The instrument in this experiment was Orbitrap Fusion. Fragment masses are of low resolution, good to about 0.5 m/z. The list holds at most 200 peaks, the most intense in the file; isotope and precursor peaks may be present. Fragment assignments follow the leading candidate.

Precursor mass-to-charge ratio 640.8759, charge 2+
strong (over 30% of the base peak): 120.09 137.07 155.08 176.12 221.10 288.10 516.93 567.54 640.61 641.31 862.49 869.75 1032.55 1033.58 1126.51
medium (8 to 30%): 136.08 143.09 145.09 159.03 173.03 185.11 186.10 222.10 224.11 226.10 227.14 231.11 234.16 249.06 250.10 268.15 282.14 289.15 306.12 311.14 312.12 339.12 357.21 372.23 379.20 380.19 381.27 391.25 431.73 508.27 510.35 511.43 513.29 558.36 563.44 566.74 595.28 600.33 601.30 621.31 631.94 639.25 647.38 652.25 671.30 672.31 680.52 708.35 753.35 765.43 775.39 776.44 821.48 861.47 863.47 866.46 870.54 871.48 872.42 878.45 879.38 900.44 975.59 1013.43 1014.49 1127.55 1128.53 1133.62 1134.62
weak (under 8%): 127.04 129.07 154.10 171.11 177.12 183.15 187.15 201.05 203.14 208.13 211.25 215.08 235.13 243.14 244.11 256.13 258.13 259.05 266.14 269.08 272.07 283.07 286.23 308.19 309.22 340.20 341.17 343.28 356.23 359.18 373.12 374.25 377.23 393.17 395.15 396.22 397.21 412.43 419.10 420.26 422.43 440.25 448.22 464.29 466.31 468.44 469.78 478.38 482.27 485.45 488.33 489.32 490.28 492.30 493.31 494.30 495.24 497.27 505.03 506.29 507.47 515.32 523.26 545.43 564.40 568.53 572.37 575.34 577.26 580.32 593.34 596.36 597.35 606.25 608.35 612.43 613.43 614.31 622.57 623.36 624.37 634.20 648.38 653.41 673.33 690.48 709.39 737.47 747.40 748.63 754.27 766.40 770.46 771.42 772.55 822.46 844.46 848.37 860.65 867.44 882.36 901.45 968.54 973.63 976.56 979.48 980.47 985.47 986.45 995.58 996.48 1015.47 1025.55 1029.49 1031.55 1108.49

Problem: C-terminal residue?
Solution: Lysine (K)

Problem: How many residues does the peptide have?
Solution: It contains 11 residues.

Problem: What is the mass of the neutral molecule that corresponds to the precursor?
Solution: 1279.737 Da, calculated as (m/z − 1.00728) × 2.

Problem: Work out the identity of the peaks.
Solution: 137.07: y1-H2O, 155.08: y1, 221.10: a2, 862.49: y7, 1032.55: y9, 567.54: y10++, 288.10: b3-H2O, 516.93: y9++, 1033.58: y9 isotope, 1126.51: b10, 249.06: b2, 863.47: y7 isotope, 775.39: y6, 268.15: y2, 306.12: b3, 1013.43: b9, 631.94: p-H2O++, 1133.62: y10, 231.11: b2-H2O, 391.25: a4, 975.59: y8, 900.44: b8, 510.35: y4, 381.27: y3, 431.73: y7++, 621.31: y5-H2O, 753.35: b7-H2O, 1134.62: y10 isotope, 776.44: y6 isotope, 771.42: b7, 844.46: y7-H2O, 901.45: b8 isotope, 996.48: b9-NH3, 419.10: b4, 506.29: b5, 882.36: b8-H2O, 976.56: y8 isotope, 492.30: y4-H2O

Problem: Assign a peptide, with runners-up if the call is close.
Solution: FTGLSK[Label:13C(6)15N(2)]EELLK[Label:13C(6)15N(2)] 99%

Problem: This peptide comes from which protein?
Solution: Amino acid transporter heavy chain SLC3A2 (SLC3A2, P08195), residues 161 to 171.

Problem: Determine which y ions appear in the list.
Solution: y1, y2, y3, y4, y6, y7, y8, y9 and y10.